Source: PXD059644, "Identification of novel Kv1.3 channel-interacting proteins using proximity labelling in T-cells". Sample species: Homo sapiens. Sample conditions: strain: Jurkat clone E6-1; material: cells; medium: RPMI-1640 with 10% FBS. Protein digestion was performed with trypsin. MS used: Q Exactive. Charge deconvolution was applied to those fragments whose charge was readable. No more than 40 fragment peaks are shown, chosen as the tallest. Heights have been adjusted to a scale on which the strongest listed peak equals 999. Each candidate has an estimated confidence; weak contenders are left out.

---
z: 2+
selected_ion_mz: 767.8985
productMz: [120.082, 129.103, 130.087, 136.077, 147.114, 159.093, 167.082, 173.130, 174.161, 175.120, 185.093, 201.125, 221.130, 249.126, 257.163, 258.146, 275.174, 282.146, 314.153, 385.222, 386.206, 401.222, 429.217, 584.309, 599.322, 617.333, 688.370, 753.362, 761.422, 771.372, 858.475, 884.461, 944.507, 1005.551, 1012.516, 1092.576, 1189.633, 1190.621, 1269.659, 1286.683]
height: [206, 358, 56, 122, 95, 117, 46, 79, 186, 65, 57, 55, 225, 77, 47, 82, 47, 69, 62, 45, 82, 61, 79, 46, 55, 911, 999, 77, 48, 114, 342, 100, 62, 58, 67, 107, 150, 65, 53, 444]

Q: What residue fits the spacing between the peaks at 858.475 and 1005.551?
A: Between the peaks lies a gap of 147.076, matching phenylalanine (F), for which the residue mass is 147.068.

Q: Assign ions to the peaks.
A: imm(F) (120.08), y1-H2O (129.10), y1-NH3 (130.09), y1 (147.11), a2 (221.13), b2 (249.13), y2-H2O (257.16), y2-NH3 (258.15), y2 (275.17), int. PPS (282.15), y3-H2O (385.22), y3-NH3 (386.21), int. FPPS (429.22), int. PSGTIQ (584.31), y7 (761.42), y8 (858.48), y9 (1005.55), y10 (1092.58), y11 (1189.63), y12-NH3 (1269.66), y12 (1286.68)

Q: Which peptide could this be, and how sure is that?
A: TFPPSFPSGTIQQK [99%]

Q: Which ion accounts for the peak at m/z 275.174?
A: At m/z 275.174 the ion is y2, which denotes the last 2 residues (QK), charge 1+.